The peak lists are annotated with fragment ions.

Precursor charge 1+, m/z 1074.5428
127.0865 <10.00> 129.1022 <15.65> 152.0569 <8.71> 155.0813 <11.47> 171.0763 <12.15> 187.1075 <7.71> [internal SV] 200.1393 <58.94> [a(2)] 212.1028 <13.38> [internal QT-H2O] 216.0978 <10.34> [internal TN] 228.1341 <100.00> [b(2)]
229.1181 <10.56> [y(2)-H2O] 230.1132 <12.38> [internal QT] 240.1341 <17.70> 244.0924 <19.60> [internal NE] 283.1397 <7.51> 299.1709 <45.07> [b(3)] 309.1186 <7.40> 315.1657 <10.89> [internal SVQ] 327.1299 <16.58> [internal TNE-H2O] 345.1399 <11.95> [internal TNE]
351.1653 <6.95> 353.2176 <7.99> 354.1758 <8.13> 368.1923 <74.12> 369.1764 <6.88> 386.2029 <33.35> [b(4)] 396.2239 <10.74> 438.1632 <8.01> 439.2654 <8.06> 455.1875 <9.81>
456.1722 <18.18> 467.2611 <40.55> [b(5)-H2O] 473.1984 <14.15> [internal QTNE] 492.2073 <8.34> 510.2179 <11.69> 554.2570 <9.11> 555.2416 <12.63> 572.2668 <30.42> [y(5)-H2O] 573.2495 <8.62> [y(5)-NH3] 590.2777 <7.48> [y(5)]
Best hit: NIASVQTNEV
Confidence: 0.90
Modifications: none
Chemical formula: C44H75N13O18
Precursor error: +0.2 ppm
Backbone bonds with an ion: 4 of 9
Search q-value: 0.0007
Protein match: Carbamoyl-phosphate synthase [ammonia], mitochondrial (CPS1, P31327)
Position in protein: 465-474
Residues the ladder does not order: N1-I2, Q6-V10

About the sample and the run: Organism: Homo sapiens. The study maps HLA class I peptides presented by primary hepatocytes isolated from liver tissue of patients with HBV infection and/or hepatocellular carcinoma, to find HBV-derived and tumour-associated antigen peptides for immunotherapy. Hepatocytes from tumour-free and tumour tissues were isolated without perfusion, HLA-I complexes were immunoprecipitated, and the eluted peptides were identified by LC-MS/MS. The sample: extract: HLA-I bound peptides (immunoprecipitation). Sample preparation did not include digestion with a protease. Note that the data were acquired on Orbitrap Fusion Lumos with HCD fragmentation.